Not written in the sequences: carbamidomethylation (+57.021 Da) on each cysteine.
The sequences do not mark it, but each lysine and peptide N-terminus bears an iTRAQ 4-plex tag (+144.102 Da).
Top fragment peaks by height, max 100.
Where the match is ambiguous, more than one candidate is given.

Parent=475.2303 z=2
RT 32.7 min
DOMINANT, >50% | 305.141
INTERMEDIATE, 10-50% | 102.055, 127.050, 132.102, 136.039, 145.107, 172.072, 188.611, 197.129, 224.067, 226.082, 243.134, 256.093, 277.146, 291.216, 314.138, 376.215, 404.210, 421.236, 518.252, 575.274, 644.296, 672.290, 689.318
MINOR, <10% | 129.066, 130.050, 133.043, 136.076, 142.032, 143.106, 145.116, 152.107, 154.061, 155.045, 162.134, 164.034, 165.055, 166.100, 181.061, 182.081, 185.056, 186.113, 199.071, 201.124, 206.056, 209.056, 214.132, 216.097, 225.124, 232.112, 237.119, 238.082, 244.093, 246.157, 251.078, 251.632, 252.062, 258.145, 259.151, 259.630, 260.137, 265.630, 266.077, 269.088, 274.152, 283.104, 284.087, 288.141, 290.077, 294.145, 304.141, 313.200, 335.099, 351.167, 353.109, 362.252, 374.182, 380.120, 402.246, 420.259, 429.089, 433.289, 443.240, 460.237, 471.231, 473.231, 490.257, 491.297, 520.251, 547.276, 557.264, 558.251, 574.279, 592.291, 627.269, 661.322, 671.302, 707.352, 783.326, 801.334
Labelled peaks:
132.102: y1 +L
305.141: b1 +C
404.210: b2 +V
518.252: b3 +N
575.274: b4 +G
689.318: b5 +N
243.134: y2-H2O
557.264: b4-H2O
558.251: b4-NH3
671.302: b5-H2O
672.290: b5-NH3
801.334: b6-NH3
277.146: a1
376.215: a2
490.257: a3
547.276: a4
661.322: a5
172.072: int NG
216.097: int NE-CO
226.082: int NE-H2O
244.093: int NE
102.055: immonium E
133.043: immonium C(cam)
Peptide candidates: {"CVNGNEL": 0.98}
Mods: only the fixed ones
Calculated monoisotopic mass: 948.4457 Da
Precursor error: +0.4 ppm
Backbone bonds with an ion: 6 of 6
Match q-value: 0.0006
Organism: Homo sapiens
Residues whose order the peaks leave open: none

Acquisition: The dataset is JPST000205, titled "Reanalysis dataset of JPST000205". Source species: Homo sapiens. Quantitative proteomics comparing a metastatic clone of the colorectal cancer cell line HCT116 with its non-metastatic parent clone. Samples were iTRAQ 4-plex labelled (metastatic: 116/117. Conditions of this sample: strain: HCT116; material: cells; health: colorectal cancer; itraq mix: metastatic clone (116, 117) vs non-metastatic parent clone (114, 115). Protease: trypsin. The mass spectrometer was LTQ Orbitrap Velos.